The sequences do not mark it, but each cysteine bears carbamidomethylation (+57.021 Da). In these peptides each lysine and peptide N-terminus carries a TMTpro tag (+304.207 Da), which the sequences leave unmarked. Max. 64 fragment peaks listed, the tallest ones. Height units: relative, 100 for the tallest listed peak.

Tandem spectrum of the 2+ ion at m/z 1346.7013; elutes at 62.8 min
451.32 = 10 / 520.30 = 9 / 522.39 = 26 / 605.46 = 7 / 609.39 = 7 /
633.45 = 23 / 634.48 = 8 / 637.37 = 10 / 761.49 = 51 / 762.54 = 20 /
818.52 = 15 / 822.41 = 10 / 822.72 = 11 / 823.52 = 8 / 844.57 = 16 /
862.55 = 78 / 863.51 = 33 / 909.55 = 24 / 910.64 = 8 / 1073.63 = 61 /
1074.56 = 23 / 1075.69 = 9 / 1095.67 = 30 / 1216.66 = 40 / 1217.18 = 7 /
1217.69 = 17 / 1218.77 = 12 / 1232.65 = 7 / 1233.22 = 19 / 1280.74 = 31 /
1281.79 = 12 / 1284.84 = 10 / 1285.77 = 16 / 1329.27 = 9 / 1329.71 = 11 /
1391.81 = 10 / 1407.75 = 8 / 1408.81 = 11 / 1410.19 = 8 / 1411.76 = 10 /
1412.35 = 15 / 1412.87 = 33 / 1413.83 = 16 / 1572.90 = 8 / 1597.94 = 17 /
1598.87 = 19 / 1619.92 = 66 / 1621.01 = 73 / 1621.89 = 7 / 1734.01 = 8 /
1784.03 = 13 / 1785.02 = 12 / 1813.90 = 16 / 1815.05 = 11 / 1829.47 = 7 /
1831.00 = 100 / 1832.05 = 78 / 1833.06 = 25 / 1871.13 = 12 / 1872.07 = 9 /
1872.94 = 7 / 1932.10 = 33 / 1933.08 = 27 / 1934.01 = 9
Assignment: SQIQTPNPNQGQWSGQN[Deamidated]AK
Probability correct: 95%
Modifications: deamidation on N17
Chemical formula: C103[13C]14H184N30[15N]4O38
Explained intensity: 78%
Cleavages seen: 14 of 18
Measured neutral mass: 2691.388 Da
Peak labels:
y1	451.32
b2	520.30
y2	522.39
a3	605.46
b3	633.45
b3 13C	634.48
y3	637.37
b4	761.49
b4 13C	762.54
y5	822.72
b5-H2O	844.57
b5	862.55
b5 13C	863.51
y6	909.55
y6 13C	910.64
b7	1073.63
b7 13C	1074.56
y7	1095.67
y9	1280.74
y9 13C	1281.79
b9	1284.84
y10-NH3	1391.81
y10	1408.81
b10	1412.87
b10 13C	1413.83
b12	1597.94
b12 13C	1598.87
y12	1619.92
y12 13C	1621.01
y13	1734.01
b13	1784.03
b13 13C	1785.02
y14-NH3	1813.90
y14-NH3 13C	1815.05
y14	1831.00
y14 13C	1832.05
b14	1871.13
b14 13C	1872.07
y15	1932.10
y15 13C	1933.08

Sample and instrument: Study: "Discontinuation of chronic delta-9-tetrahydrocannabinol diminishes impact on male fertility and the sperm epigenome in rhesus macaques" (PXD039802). Organism: Macaca mulatta. Recorded for this sample: run type: fraction series; material: seminal fluid; mixed conditions: pre-THC, moderate THC, heavy THC and post-discontinuation samples plus pooled reference. Digestion protease: trypsin. The instrument used was Orbitrap Fusion. Low-resolution MS/MS; allow 0.5 m/z on fragment masses.